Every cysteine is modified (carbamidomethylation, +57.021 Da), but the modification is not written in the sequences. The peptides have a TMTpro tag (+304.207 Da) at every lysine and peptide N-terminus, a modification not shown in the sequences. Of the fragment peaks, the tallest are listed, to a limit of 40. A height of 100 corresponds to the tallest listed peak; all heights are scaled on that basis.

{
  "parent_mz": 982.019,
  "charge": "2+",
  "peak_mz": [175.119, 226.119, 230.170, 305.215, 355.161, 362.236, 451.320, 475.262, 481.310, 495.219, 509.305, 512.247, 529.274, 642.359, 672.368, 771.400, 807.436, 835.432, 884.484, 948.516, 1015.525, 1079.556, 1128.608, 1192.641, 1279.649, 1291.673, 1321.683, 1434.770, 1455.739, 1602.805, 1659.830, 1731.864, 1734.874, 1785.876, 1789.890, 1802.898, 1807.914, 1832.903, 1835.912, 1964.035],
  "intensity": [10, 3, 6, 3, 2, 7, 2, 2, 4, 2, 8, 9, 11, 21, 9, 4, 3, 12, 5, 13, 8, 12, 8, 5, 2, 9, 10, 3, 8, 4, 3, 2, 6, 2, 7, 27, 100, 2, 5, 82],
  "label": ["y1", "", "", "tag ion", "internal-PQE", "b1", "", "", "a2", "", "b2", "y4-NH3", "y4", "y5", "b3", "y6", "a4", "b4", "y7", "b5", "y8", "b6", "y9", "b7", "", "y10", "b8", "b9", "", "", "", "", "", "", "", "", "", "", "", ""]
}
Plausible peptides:
#1 GFYYLMLELPQER (high, 99%)
Monoisotopic mass: 1962.0246 Da
Matched intensity: 39%
Bonds covered: 10 of 12
Protein match: Long-chain specific acyl-CoA dehydrogenase, mitochondrial (ACADL, A0A9F2KTS0)
Protein positions: 284-296
Taxon: Python bivittatus
Measured neutral mass: 1962.023 Da

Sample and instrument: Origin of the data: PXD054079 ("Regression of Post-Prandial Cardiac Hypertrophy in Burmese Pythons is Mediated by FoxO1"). The sample is from Python bivittatus. The sample: material: heart ventricle tissue; mixed: pooled feeding timepoints (TMT multiplex). Enzymatic digestion was performed using trypsin. Recorded on Q Exactive HF-X. Charge deconvolution was applied to those fragments whose charge was readable.